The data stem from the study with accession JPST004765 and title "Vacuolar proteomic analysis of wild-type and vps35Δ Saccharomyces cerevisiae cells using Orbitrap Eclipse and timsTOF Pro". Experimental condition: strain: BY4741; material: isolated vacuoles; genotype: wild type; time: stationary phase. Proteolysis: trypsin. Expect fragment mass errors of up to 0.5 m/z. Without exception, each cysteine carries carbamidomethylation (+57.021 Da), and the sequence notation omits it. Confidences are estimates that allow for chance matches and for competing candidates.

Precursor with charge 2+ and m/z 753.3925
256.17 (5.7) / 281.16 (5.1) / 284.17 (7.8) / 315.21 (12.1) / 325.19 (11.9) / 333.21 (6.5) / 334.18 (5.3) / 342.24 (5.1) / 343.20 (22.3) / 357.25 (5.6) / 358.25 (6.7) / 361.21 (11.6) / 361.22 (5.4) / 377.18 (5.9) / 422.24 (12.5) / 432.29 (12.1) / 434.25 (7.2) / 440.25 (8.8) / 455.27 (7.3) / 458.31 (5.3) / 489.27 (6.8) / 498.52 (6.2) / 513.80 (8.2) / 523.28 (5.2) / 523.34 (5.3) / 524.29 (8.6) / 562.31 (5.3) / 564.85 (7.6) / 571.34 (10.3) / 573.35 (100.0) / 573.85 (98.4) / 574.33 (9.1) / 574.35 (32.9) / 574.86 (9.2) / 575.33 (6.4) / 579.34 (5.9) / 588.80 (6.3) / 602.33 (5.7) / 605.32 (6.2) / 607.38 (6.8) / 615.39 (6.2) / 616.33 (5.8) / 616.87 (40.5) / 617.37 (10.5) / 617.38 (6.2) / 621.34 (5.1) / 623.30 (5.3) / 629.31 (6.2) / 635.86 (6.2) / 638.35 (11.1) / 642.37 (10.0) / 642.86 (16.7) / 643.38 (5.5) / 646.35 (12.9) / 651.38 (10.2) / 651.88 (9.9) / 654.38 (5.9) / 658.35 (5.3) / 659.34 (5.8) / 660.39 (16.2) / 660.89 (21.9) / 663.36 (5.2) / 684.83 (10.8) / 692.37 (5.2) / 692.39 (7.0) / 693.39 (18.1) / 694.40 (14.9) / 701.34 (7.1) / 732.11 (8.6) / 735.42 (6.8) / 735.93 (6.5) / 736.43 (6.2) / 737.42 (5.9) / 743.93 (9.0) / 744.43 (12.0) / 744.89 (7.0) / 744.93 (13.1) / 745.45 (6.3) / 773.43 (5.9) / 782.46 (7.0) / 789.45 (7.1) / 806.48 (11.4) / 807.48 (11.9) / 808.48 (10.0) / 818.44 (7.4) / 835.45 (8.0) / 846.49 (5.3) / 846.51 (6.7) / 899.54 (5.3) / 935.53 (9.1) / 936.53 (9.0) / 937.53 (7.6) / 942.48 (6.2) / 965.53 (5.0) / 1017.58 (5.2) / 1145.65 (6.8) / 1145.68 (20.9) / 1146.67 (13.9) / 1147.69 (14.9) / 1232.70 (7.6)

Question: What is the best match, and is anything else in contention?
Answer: SVSSPIELNFDAVK
Estimated confidence: 99%

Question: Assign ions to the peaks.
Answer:
  256.17 b(3)-H2O
  333.21 a(4)
  343.20 b(4)-H2O
  361.21 b(4)
  432.29 y(4)
  440.25 b(5)-H2O
  458.31 b(5)
  562.31 y(5)-NH3
  571.34 b(6)
  573.35 y(10)(2+)
  579.34 y(5)
  616.87 y(11)(2+)
  660.39 y(12)(2+)
  693.39 y(6)
  744.43 parent-H2O(2+)
  789.45 y(7)-NH3
  806.48 y(7)
  899.54 a(9)
  935.53 y(8)
  1145.68 y(10)
  1146.67 y(10)+i
  1232.70 y(11)

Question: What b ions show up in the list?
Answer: b4, b5 and b6.

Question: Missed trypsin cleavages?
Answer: Zero.

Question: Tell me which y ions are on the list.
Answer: y4, y5, y6, y7, y8, y10, y11 and y12.